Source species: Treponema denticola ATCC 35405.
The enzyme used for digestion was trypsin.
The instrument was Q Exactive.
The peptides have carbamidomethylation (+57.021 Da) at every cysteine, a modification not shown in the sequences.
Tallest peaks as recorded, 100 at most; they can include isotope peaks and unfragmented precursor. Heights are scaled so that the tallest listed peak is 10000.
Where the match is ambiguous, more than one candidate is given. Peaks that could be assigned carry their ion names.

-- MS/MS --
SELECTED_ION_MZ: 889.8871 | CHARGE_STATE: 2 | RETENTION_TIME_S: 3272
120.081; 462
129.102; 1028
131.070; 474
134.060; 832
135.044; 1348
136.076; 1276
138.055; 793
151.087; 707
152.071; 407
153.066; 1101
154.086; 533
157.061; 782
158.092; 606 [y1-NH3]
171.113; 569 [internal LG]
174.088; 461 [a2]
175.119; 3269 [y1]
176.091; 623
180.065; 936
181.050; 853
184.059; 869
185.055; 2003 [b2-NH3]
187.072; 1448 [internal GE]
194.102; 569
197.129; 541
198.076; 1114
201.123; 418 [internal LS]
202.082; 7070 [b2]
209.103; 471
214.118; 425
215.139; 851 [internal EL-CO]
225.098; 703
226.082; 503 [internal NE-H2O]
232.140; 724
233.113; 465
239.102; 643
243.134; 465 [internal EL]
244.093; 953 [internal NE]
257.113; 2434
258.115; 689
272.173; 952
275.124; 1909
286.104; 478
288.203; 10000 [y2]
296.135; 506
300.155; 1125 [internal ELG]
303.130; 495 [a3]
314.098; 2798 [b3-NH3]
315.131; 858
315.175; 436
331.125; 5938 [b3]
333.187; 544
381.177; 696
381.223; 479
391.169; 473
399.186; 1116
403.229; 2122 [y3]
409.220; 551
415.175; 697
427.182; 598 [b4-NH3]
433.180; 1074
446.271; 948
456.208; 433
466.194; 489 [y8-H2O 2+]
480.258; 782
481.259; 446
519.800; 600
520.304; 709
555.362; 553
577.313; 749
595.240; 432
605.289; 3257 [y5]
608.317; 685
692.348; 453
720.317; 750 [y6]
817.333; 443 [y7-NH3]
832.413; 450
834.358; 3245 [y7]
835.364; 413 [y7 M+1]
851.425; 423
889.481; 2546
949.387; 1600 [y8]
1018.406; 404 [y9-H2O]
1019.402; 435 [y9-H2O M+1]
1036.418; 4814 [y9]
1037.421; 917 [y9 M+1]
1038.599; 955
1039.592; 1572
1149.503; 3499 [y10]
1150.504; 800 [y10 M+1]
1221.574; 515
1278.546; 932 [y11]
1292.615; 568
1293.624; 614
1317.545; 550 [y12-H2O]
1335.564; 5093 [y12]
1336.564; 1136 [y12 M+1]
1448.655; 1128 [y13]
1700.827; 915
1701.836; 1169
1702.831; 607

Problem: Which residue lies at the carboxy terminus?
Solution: Arginine, written R.

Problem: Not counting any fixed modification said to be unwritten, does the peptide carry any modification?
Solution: No, there is none to report.

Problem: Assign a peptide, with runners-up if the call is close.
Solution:
* SNELGELSDNDSDDLR	99%

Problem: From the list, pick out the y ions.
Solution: y1, y2, y3, y5, y6, y7, y8, y9, y10, y11, y12 and y13.

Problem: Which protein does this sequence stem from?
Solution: EF-hand domain-containing protein (TDE_2178, Q73KN9), residues 135 to 150.